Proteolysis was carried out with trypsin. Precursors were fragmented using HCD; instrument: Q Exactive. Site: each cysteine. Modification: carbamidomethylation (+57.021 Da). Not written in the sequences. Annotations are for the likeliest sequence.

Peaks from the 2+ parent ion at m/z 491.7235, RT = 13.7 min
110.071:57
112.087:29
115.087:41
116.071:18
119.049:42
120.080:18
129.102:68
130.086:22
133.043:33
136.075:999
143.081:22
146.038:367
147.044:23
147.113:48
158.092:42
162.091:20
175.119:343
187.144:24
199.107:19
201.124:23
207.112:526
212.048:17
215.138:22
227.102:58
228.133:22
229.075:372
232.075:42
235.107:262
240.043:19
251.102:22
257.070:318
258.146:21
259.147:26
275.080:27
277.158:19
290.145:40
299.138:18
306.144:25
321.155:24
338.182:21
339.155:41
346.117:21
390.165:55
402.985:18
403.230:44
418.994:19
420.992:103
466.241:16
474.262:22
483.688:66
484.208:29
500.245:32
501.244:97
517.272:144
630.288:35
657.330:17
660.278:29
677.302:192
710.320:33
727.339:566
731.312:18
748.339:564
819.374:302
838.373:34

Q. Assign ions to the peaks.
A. 175.119 y1 | 290.145 y2 | 403.230 y3 | 517.272 y4 | 677.302 y5 | 339.155 y5++ | 748.339 y6 | 819.374 y7 | 235.107 b2 | 306.144 b3 | 158.092 y1-NH3 | 500.245 y4-NH3 | 660.278 y5-NH3 | 731.312 y6-NH3 | 207.112 a2 | 115.087 int. AA-CO | 143.081 int. AA | 228.133 int. NL | 232.075 int. AC | 275.080 int. CN | 346.117 int. ACN | 112.087 imm(R-NH3) | 133.043 imm(C(cam)) | 136.075 imm(Y)

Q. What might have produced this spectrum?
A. YAACNLDR - 99%

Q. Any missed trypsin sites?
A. Zero missed sites.

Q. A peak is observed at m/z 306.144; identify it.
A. The m/z 306.144 peak is b3, meaning the first 3 residues (YAA), charge 1+.

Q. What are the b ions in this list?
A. b2 and b3.